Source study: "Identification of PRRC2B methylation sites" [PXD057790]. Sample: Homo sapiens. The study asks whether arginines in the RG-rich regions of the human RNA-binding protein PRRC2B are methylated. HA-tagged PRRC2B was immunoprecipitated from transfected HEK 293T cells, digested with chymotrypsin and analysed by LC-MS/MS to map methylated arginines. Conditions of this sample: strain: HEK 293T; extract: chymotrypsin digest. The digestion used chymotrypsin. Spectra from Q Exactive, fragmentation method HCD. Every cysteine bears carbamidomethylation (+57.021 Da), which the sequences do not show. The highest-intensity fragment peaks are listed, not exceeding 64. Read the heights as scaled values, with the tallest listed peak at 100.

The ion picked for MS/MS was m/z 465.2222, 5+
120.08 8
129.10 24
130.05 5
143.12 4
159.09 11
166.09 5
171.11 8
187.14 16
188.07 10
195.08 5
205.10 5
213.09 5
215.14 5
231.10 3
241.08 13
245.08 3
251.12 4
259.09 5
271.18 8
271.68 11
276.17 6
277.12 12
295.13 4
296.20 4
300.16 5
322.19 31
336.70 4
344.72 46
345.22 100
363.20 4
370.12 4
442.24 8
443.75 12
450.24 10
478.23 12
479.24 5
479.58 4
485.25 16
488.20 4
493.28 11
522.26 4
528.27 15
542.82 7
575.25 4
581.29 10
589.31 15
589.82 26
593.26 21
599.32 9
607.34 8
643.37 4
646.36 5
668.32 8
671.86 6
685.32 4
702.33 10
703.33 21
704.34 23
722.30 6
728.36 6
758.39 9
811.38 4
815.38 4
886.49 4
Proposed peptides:
- KFSDDEEEEEVVKDGRPKW (0.99)
Modifications: none
Molecular formula: C101H152N26O37
Bonds covered: 13 of 18
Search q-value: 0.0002
From protein: Protein PRRC2B (PRRC2B, Q5JSZ5)
Residues: 386-404
Species: Homo sapiens
Precursor neutral mass: 2321.075 Da
Order not fixed by the main ion series: K1-F2, G15-K18
Fragment ions: 120.08: Imm-F, 159.09: Imm-W, 205.10: y1, 276.17: b2, 322.19: y5^2+, 363.20: b3, 443.75: y7^2+, 478.23: b4, 493.28: y8^2+, 542.82: y9^2+, 575.25: b5-H2O, 593.26: b5, 607.34: y10^2+, 643.37: y5, 671.86: y11^2+, 722.30: b6, 758.39: y6, 886.49: y7